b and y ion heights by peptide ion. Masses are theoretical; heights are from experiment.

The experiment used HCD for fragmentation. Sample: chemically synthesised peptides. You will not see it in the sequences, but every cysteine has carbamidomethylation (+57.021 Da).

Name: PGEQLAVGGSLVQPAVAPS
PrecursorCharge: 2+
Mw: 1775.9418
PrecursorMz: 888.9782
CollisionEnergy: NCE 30
mzs: [203.103, 274.140, 284.124, 412.183, 525.267, 541.298, 596.304, 669.357, 695.372, 752.394, 896.447, 1009.531, 1108.600, 1236.658, 1404.748, 1574.854]
intensities: [1.00, 0.31, 0.05, 0.10, 0.11, 0.14, 0.21, 0.03, 0.37, 0.05, 0.07, 0.15, 0.20, 0.34, 0.02, 0.05]
assignment: ["y2", "y3", "b3", "b4", "b5", "y6", "b6", "y7", "b7", "b8", "b10", "b11", "b12", "b13", "b15", "b17"]

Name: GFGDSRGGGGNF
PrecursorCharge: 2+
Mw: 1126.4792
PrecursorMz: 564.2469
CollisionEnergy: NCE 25
mzs: [166.086, 205.097, 262.119, 280.129, 337.151, 377.146, 394.172, 462.202, 464.178, 481.707, 508.215, 535.736, 620.279, 664.316, 677.300, 734.322, 751.348, 791.343, 848.365, 866.375, 923.397, 962.407]
intensities: [0.23, 0.30, 0.09, 0.07, 0.01, 0.08, 0.02, 0.15, 0.05, 0.24, 0.04, 0.09, 0.08, 0.05, 0.03, 0.10, 0.24, 0.09, 0.18, 0.13, 1.00, 0.34]
assignment: ["y1", "b2", "b3", "y2", "y3", "b4", "y4", "y10++", "b5", "b11++", "y6", "y11++", "b6", "y7", "b7", "b8", "y8", "b9", "b10", "y9", "y10", "b11"]

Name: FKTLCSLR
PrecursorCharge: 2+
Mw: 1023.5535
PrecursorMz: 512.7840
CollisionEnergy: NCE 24
mzs: [175.119, 276.171, 375.235, 377.218, 439.250, 490.302, 535.266, 648.350, 650.333, 749.397, 877.492]
intensities: [0.03, 0.42, 0.04, 0.07, 0.24, 0.02, 0.13, 0.18, 0.01, 1.00, 0.01]
assignment: ["y1", "b2", "y3", "b3", "y7++", "b4", "y4", "y5", "b5", "y6", "y7"]

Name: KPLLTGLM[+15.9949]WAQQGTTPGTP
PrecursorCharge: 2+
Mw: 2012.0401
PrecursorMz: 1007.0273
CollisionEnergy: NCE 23
mzs: [116.071, 217.118, 226.155, 274.140, 339.239, 371.193, 452.323, 472.240, 553.371, 630.309, 692.376, 720.887, 723.476, 758.368, 771.411, 821.935, 870.512, 886.427, 898.972, 949.496, 957.464, 1056.591, 1127.628, 1255.687, 1383.745, 1440.767, 1541.814, 1642.862]
intensities: [0.02, 0.03, 0.02, 0.01, 0.02, 1.00, 0.04, 0.11, 0.02, 0.03, 0.02, 0.02, 0.04, 0.04, 0.04, 0.20, 0.04, 0.03, 0.07, 0.67, 0.01, 0.03, 0.06, 0.05, 0.05, 0.01, 0.02, 0.03]
assignment: ["y1", "y2", "b2", "y3", "b3", "y4", "b4", "y5", "b5", "y7", "b12++", "b13++", "b7", "y8", "b14++", "b15++", "b8", "y9", "b17++", "b18++", "y10", "b9", "b10", "b11", "b12", "b13", "b14", "b15"]

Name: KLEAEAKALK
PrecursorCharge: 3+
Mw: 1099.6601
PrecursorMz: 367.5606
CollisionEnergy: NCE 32
mzs: [147.113, 260.197, 265.687, 331.234, 421.243, 442.266, 459.329, 530.366, 571.309, 659.409, 730.446, 841.478, 859.488]
intensities: [1.00, 0.40, 0.15, 0.80, 0.30, 0.15, 0.30, 0.50, 0.15, 0.25, 0.65, 0.15, 0.35]
assignment: ["y1", "y2", "y5++", "y3", "b8++", "b4", "y4", "y5", "b5", "y6", "y7", "b8", "y8"]

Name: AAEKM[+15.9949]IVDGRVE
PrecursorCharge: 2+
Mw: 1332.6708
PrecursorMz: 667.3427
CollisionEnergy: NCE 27
mzs: [143.081, 148.060, 247.129, 272.124, 400.219, 403.230, 460.251, 467.737, 531.784, 544.282, 547.254, 575.278, 593.816, 596.306, 631.824, 660.339, 674.347, 759.407, 787.431, 874.434, 934.466, 1062.561, 1191.604]
intensities: [0.18, 0.03, 0.04, 0.17, 0.28, 0.03, 1.00, 0.01, 0.72, 0.26, 0.24, 0.79, 0.32, 0.48, 0.21, 0.38, 0.71, 0.23, 0.55, 0.32, 0.60, 0.06, 0.03]
assignment: ["b2", "y1", "y2", "b3", "b4", "y3", "y4", "y8++", "y9++", "b10++", "b5", "y5", "b11++", "y10++", "y11++", "b6", "y6", "b7", "y7", "b8", "y8", "y9", "y10"]

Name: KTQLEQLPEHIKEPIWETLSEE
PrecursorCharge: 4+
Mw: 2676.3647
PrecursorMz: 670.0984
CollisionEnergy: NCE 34
mzs: [148.060, 230.150, 277.103, 358.208, 364.135, 364.701, 421.243, 471.293, 557.974, 595.668, 600.335, 602.820, 657.695, 659.362, 700.709, 723.409, 728.394, 734.392, 772.086, 787.930, 836.457, 841.478, 892.999, 986.039, 1050.560, 1067.573, 1101.084, 1317.716]
intensities: [1.00, 0.03, 0.06, 0.02, 0.05, 0.01, 0.01, 0.02, 0.02, 0.02, 0.04, 0.08, 0.03, 0.06, 0.08, 0.04, 0.20, 0.14, 0.02, 0.05, 0.03, 0.11, 0.11, 0.04, 0.05, 0.03, 0.03, 0.02]
assignment: ["y1", "b2", "y2", "b3", "y3", "b6++", "b7++", "b4", "b14+++", "b15+++", "b5", "b10++", "b16+++", "b11++", "b17+++", "b12++", "b6", "b18+++", "b19+++", "b13++", "b14++", "b7", "b15++", "b16++", "b17++", "b9", "b18++", "b11"]

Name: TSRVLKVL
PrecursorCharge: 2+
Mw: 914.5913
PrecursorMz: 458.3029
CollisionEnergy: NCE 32
mzs: [132.102, 189.087, 231.170, 343.221, 345.188, 359.265, 392.756, 444.257, 557.341, 685.436, 784.504]
intensities: [0.12, 0.02, 0.19, 0.11, 0.09, 0.03, 0.78, 0.09, 0.47, 1.00, 0.06]
assignment: ["y1", "b2", "y2", "b6++", "b3", "y3", "b7++", "b4", "b5", "b6", "b7"]

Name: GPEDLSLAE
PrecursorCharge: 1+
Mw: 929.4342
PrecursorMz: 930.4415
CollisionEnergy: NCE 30
mzs: [155.081, 219.098, 284.124, 399.151, 512.235, 532.298, 599.267, 712.351, 783.388]
intensities: [0.14, 0.10, 0.36, 1.00, 0.54, 0.04, 0.38, 0.19, 0.10]
assignment: ["b2", "y2", "b3", "b4", "b5", "y5", "b6", "b7", "b8"]

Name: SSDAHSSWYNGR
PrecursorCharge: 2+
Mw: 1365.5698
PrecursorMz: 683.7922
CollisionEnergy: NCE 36
mzs: [175.071, 175.119, 232.140, 290.098, 346.183, 498.194, 503.728, 509.247, 539.247, 585.226, 596.760, 695.326, 782.358, 869.390, 1006.449, 1077.486, 1192.513]
intensities: [0.06, 0.10, 0.05, 0.19, 0.08, 0.13, 0.14, 0.14, 0.03, 0.06, 0.02, 0.14, 0.43, 1.00, 0.26, 0.05, 0.02]
assignment: ["b2", "y1", "y2", "b3", "y3", "b5", "y8++", "y4", "y9++", "b6", "y10++", "y5", "y6", "y7", "y8", "y9", "y10"]

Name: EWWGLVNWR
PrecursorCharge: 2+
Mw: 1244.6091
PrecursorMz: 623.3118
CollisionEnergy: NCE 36
mzs: [175.119, 316.129, 361.198, 475.241, 559.230, 574.310, 687.394, 744.415, 930.494]
intensities: [0.11, 0.09, 0.07, 0.21, 0.01, 0.38, 0.18, 1.00, 0.75]
assignment: ["y1", "b2", "y2", "y3", "b4", "y4", "y5", "y6", "y7"]

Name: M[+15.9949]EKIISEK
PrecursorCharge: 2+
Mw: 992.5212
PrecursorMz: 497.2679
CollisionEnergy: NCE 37
mzs: [147.113, 277.085, 363.187, 405.180, 476.271, 518.264, 589.356, 717.451]
intensities: [0.40, 0.66, 0.18, 0.64, 1.00, 0.87, 0.49, 0.46]
assignment: ["y1", "b2", "y3", "b3", "y4", "b4", "y5", "y6"]

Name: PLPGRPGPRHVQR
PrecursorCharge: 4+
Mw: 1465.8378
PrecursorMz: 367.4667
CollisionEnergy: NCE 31
mzs: [175.119, 211.144, 270.156, 303.178, 316.182, 387.223, 396.733, 402.246, 419.574, 425.244, 457.269, 473.770, 521.319, 539.305]
intensities: [0.10, 0.03, 0.03, 0.02, 0.02, 0.02, 0.02, 0.03, 1.00, 0.02, 0.16, 0.14, 0.01, 0.06]
assignment: ["y1", "b2", "y4++", "y2", "y8+++", "y10+++", "y6++", "y3", "y11+++", "y7++", "y12+++", "y8++", "b5", "y4"]